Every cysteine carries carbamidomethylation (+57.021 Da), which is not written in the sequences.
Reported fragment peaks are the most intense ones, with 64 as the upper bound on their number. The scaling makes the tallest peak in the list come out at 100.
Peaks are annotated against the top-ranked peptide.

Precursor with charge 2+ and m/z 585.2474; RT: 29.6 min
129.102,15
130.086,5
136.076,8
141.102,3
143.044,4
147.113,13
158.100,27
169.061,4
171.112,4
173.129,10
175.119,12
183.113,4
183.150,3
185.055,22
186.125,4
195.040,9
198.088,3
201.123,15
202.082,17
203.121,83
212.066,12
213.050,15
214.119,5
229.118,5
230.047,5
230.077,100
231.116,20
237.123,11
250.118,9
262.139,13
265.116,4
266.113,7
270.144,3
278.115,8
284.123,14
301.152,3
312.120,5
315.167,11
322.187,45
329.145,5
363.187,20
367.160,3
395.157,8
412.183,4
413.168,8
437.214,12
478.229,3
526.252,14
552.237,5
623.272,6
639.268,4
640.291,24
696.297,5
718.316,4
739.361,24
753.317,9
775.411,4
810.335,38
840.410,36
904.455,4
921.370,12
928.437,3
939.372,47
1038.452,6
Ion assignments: y1 (175.119) | int GGS (202.082) | a2 (203.121) | b2 (231.116) | y2 (322.187) | y3 (437.214) | y4 (552.237) | y5 (639.268) | y6 (696.297) | y7 (753.317) | y8 (810.335) | y9-H2O (921.370) | y9 (939.372) | y10 (1038.452)
Possible peptides: {"MVEGGGSDDFR": 0.99}
PTMs: none
Chemical formula: C47H72N14O19S
Calculated monoisotopic mass: 1168.4819 Da
Error: -1.4 ppm
Cleavages seen: 10 of 10
Protein match: Uroporphyrinogen decarboxylase (hemE, Q1LHL3)
Residues: 158-168
Organism: Cupriavidus metallidurans
Cleavage: one end was not made by the enzyme

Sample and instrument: In terms of species, the sample is from Cupriavidus metallidurans CH34. Experimental condition: medium: Tris-buffered mineral salt medium with sodium gluconate. Cleavage enzyme: trypsin. Spectra were acquired by HCD fragmentation; the instrument was Orbitrap Exploris 480.